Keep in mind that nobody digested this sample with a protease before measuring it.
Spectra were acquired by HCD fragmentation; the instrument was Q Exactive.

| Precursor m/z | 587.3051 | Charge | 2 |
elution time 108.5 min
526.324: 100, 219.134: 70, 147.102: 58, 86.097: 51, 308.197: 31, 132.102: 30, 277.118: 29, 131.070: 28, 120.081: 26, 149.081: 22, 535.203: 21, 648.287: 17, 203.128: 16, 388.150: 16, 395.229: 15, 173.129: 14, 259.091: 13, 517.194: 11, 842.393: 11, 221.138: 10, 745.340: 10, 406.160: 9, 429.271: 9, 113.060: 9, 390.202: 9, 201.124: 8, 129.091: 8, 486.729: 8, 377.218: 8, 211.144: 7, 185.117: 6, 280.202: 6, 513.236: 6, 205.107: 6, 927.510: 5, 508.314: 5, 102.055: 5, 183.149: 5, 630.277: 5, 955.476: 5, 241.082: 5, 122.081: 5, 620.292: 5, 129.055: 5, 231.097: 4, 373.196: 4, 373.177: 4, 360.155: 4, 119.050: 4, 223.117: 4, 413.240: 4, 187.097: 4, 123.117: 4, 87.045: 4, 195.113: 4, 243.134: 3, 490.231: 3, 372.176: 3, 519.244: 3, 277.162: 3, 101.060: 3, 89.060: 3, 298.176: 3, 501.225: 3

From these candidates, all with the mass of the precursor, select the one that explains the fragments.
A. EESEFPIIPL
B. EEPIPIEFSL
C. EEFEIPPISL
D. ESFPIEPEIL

C, sequence EEFEIPPISL. Matched b and y ions stand at 2 for A, 4 for B, 11 for C and 1 for D.

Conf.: very high
Peak labels: 132.10 y1 | 219.13 y2 | 429.27 y4 | 526.32 y5 | 259.09 b2 | 406.16 b3 | 535.20 b4 | 648.29 b5 | 745.34 b6 | 842.39 b7 | 955.48 b8 | 201.12 y2-H2O | 508.31 y5-H2O | 241.08 b2-H2O | 388.15 b3-H2O | 517.19 b4-H2O | 630.28 b5-H2O | 102.06 a1 | 231.10 a2 | 620.29 a5 | 183.15 internal IP-CO | 195.11 internal PP | 211.14 internal IP | 243.13 internal EI | 277.12 internal EF | 298.18 internal PIS | 308.20 internal IPP | 390.20 internal FEI | 395.23 internal PPIS | 519.24 internal EFEI | 86.10 L/I immonium | 120.08 F immonium